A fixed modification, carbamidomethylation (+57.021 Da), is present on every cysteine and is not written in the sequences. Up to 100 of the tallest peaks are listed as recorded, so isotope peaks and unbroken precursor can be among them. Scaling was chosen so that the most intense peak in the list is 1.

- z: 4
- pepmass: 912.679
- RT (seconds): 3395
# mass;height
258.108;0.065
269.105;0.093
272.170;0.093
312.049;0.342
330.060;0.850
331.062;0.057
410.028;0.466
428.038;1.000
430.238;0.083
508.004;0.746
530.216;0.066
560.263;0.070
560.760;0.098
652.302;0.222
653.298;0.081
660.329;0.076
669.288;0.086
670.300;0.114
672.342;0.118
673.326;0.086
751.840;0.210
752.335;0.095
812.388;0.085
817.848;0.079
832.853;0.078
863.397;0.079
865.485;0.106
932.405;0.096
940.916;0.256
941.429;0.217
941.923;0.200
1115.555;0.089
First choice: HMVFHPNQQYGYCVNELNSSIDVWELKDPK
Posterior probability: 0.60
Measured neutral mass: 3646.687 Da
Ions assigned: b2 = 269.105 | b9^2 = 560.263 | b5 = 652.302 | b11^2 = 670.300 | b12^2 = 751.840 | b12^2 isotope = 752.335 | b7 = 863.397

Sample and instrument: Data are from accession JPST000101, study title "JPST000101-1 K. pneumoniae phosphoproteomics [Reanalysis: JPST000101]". organism=Klebsiella pneumoniae. The sample: extract: phosphopeptide enrichment. Proteolytic enzyme: trypsin. Recorded on TripleTOF 5600.